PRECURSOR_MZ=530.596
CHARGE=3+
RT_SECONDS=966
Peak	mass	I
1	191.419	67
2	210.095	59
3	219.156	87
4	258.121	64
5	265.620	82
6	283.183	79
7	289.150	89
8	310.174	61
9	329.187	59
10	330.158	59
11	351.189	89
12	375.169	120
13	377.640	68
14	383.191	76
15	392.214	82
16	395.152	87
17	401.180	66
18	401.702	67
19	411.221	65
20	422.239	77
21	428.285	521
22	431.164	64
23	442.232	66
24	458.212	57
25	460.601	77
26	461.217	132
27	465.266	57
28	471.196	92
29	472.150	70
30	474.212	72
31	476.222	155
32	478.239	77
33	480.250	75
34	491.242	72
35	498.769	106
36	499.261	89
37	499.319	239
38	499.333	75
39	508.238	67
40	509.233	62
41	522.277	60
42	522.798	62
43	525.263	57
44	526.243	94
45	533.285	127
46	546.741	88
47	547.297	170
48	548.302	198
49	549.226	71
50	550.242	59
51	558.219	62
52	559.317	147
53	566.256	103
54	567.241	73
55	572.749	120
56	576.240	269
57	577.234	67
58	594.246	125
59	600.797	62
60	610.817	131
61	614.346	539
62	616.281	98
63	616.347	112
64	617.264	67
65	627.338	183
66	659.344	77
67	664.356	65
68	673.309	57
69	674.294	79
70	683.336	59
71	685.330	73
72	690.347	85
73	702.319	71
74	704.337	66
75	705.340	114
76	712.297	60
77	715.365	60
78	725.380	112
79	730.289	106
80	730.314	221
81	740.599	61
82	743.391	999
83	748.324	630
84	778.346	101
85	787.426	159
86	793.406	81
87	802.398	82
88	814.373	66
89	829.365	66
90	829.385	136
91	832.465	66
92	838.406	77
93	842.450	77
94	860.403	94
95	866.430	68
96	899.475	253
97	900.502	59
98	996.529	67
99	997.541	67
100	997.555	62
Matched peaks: 428.285: y(4) | 499.319: y(5) | 614.346: y(6) | 743.391: y(7) | 842.450: y(8) | 899.475: y(9) | 996.529: y(10) | 498.769: y(10)^2 | 610.817: y(12)^2 | 659.344: y(13)^2 | 594.246: b(5) | 748.324: b(7) | 725.380: y(7)-H2O | 533.285: y(11)-H2O^2 | 576.240: b(5)-H2O | 730.314: b(7)-H2O | 829.385: b(8)-H2O | 572.749: b(11)-H2O^2 | 566.256: a(5) | 383.191: int PGVE | 476.222: int PHSPG | 997.541: y(10) isotope
Matches:
#1 [+42.0106]-ETPHSPGVEDAPIAK [70%]

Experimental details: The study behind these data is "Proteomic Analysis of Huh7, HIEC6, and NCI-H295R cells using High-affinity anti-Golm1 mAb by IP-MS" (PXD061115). Species of origin: Homo sapiens. The digestion used trypsin. Acquisition was done on Bruker Daltonics timsTOF series.